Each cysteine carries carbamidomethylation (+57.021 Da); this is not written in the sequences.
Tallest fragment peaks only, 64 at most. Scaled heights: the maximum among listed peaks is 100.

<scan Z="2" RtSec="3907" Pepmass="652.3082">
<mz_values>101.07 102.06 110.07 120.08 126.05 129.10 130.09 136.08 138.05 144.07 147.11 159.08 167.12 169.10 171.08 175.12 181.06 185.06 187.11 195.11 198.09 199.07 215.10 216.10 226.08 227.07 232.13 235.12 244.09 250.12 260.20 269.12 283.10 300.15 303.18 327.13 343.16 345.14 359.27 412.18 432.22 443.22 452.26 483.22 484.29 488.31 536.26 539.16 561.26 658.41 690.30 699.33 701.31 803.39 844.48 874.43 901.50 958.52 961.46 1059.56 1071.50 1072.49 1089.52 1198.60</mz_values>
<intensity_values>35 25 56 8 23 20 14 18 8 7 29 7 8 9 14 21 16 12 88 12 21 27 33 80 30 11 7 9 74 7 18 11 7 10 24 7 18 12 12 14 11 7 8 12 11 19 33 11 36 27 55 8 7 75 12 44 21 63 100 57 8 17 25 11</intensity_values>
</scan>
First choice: DVQSALEEEQR (99%)
Formula: C52H86N16O23; Calculated monoisotopic mass: 1302.6052 Da; Matched intensity: 44%; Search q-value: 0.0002; Residues the ladder does not order: D1-V2
Marked peaks: 175.12 y1; 303.18 y2; 432.22 y3; 561.26 y4; 690.30 y5; 803.39 y6; 874.43 y7; 961.46 y8; 1089.52 y9; 215.10 b2; 343.16 b3; 1071.50 y9-18; 1072.49 y9-17; 536.26 y9-18^2; 412.18 b4-18; 483.22 b5-18; 187.11 a2; 101.07 Q immonium; 102.06 E immonium

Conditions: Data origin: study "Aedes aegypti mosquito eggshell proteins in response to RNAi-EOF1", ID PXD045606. Material from Aedes aegypti aegypti was analysed. Proteolytic enzyme: trypsin. Run on Q Exactive Plus.